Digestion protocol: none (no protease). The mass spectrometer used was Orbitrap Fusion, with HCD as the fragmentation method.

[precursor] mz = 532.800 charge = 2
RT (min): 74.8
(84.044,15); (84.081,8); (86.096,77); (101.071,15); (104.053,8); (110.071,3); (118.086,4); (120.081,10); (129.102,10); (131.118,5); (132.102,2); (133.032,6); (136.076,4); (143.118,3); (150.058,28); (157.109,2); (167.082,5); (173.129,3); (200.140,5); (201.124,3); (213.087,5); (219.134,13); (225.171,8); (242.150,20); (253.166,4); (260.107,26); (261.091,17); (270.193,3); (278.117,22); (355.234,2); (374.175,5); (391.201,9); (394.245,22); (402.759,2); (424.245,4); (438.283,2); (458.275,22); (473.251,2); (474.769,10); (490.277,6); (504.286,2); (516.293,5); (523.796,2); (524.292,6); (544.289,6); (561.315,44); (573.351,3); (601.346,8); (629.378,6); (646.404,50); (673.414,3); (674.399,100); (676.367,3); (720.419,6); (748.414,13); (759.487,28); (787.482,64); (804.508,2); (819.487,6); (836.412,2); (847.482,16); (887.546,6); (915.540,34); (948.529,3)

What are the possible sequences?
RLYGAILQM
Match confidence: 99%

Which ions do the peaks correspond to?
84.044: immonium Q-NH3
86.096: immonium L/I
101.071: immonium Q
104.053: immonium M
136.076: immonium Y
150.058: y1
242.150: internal LQ
253.166: b2-NH3
260.107: y2-H2O
261.091: y2-NH3
270.193: b2
278.117: y2
355.234: internal ILQ
374.175: y3-NH3
391.201: y3
394.245: b7^2
458.275: b8^2
473.251: b4-NH3
490.277: b4
504.286: y4
523.796: prec-H2O^2
524.292: prec-NH3^2
544.289: b5-NH3
561.315: b5
646.404: a6
674.399: b6
759.487: a7
787.482: b7
887.546: a8
915.540: b8
Another precursor seems to contribute: RIPAYFVTV, charge 2, m/z 533.31; its peaks: y1 118.086, y2 219.134, b4 438.283, b5 601.346, b6 748.414, b7 847.482, b8 948.529